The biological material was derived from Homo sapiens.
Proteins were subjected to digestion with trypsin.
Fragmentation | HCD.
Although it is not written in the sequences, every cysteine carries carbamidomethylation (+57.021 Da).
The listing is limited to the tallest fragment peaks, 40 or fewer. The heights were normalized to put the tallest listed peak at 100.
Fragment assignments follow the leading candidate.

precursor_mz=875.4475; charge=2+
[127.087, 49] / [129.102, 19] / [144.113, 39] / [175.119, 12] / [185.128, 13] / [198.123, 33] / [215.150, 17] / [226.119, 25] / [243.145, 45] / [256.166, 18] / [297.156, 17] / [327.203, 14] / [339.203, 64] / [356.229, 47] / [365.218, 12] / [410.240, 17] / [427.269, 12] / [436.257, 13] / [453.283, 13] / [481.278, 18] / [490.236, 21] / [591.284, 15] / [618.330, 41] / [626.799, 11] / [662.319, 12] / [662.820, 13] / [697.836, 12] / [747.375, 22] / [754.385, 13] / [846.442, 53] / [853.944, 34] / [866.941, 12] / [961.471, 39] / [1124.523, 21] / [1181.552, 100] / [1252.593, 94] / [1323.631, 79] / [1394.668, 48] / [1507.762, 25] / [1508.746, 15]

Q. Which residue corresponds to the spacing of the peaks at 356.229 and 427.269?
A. The residue matching the gap of 71.040 is alanine (A), residue mass 71.037.

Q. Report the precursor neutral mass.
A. With 1.00728 as the proton mass, (m/z − 1.00728) × 2 = 1748.880 Da.

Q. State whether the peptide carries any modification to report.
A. Yes, the following: carbamylation on the N-terminus.

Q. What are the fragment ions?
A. y(1) +R at 175.12 | y(4) +NNS at 490.24 | y(5) +K at 618.33 | y(6) +E at 747.38 | y(7) +V at 846.44 | y(8) +D at 961.47 | y(9) +Y at 1124.52 | y(10) +G at 1181.55 | y(10)^2+ at 591.28 | y(11) +A at 1252.59 | y(11)^2+ at 626.80 | y(12) +A at 1323.63 | y(12)^2+ at 662.32 | y(13) +A at 1394.67 | y(13)^2+ at 697.84 | y(14) +L at 1507.76 | y(14)^2+ at 754.39 | b(2) +(+43.01)-KA at 243.15 | b(3) +L at 356.23 | b(4) +A at 427.27 | b(2)-NH3 at 226.12 | b(3)-NH3 at 339.20 | b(4)-NH3 at 410.24 | b(5)-NH3 at 481.28 | a(1) at 144.11 | a(2) at 215.15 | precursor-NH3^2+ at 866.94 | internal AL at 185.13 | internal ALA at 256.17 | internal ALAA at 327.20 | y(12)^2+ iso1 at 662.82

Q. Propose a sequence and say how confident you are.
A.
  (+43.01)-KALAAAGYDVEKNNSR - 0.99

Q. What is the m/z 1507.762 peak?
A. The identity of the m/z 1507.762 peak is y(14): the last 14 residues (LAAAGYDVEKNNSR), charge 1+.